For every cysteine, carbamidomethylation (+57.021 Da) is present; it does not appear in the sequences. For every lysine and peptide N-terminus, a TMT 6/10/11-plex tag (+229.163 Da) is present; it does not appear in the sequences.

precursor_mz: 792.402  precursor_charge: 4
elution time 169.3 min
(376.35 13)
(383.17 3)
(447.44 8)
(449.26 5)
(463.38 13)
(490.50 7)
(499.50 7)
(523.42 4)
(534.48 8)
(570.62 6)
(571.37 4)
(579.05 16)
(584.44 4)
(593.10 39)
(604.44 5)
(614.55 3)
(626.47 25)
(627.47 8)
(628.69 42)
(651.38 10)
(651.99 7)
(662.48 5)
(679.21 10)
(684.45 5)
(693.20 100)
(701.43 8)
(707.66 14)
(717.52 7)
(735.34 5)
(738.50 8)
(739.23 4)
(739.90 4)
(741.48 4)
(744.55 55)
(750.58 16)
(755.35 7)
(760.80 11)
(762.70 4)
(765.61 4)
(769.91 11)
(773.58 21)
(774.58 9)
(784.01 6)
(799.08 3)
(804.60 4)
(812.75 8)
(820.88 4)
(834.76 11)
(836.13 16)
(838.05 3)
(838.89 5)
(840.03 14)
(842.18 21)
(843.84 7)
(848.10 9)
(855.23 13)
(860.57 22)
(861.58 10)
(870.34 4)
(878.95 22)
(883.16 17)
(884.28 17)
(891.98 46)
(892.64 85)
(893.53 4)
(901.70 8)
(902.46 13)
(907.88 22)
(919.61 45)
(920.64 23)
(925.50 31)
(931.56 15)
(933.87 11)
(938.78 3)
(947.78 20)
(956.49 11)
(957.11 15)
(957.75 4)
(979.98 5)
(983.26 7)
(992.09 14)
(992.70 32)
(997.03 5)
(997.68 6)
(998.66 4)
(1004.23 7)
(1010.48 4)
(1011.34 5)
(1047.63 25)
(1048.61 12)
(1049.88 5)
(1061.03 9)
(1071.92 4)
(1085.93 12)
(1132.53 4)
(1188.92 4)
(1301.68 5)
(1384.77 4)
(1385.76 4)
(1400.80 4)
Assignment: LFNISDQHAEPWVVSGCHSFYSK - near certain, 99%
Mods: only the fixed ones
Calculated mass: 3165.5748 Da
Bonds covered: 18 of 22
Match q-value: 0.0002
From protein: Anaphase-promoting complex subunit 7 (ANAPC7, Q9UJX3)
Residues: 297-319
Taxon: Homo sapiens
Order not shown by the fragments: L1-F2, P11-W12, S15-C17
Assignments: b10^2 (693.20) | y13^2 (891.98) | b6 (919.61) | b9^2 (628.69) | b8^2 (593.10) | y3 (626.47) | b7 (1047.63) | b6 M+1 (920.64) | y5 (860.57) | y4 (773.58) | y13-H2O^2 (883.16) | y11^2 (750.58) | y15^2 (992.09) | y16^3 (707.66) | y2 (463.38) | y1 (376.35) | b21^3 or b6-NH3 (902.46) | y20^3 (855.23) | b7 M+1 (1048.61) | b17^2 (1085.93) | b18^3 (769.91) | b12^2 or y12-H2O^2 (834.76) | b14^2 (933.87) | y14^2 (956.49) | y5 M+1 (861.58) | y9^2 (651.38) | y4 M+1 (774.58) | b20^3 (848.10) | y3 M+1 (627.47) | b4 (717.52) | b2 (490.50) | y6 (997.68) | b3 (604.44) | y9 (1301.68) | b10 (1384.77) | y6 M+1 (998.66) | y10 (1400.80) | b5 (804.60) | b10 M+1 (1385.76)

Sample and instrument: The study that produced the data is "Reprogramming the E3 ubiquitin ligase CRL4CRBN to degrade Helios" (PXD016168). Taxon: Homo sapiens. Digested with trypsin. The spectra come from Orbitrap Fusion Lumos, and fragmentation was by CID. Fragments were measured at unit resolution, so match them within 0.5 m/z.